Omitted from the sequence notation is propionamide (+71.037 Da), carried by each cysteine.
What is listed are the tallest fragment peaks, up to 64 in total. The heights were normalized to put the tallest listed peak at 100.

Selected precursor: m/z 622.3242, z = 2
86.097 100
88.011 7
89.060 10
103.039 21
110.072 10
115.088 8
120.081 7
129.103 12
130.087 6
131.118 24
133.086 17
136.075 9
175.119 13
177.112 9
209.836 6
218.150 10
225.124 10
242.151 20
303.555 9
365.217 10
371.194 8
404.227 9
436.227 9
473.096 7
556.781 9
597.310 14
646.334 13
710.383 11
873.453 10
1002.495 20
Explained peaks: 218.150 y2+ +AK; 365.217 y3+ +F; 597.310 y5+ +TM; 710.383 y6+ +I; 873.453 y7+ +Y; 1002.495 y8+ +E; 242.151 b2+ +LQ; 371.194 b3+ +E; 129.103 y1-H2O+; 130.087 y1-NH3+; 556.781 y9-H2O++; 225.124 b2-NH3+; 86.097 imm(L/I); 120.081 imm(F); 136.075 imm(Y)
Shortlist: {"LQEYITMFAK": "confident, 99%"}
Modified residues: none
Calculated mass: 1242.6318 Da
Error: +1.6 ppm
Share of listed intensity explained: 60%
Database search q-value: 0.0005
Protein: Flavin-containing monooxygenase 3 (FMO3, Q8HYJ9)
Residues: 87-96
Species: Bos taurus
Observed mass: 1242.634 Da
Order not shown by the fragments: L1-Q2, T6-M7, A9-K10

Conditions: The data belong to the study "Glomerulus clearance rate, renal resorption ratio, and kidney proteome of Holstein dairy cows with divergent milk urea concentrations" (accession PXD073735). The sample is from Bos taurus. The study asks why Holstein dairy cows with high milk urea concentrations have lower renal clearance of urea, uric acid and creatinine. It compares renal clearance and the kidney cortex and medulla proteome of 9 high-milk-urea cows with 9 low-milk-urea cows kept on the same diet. Recorded for this sample: strain: German Holstein; material: kidney cortex and medulla; medium: total mixed ration, 15% crude protein. Peptides were produced with trypsin as the protease. Instrument for these spectra: Q Exactive HF.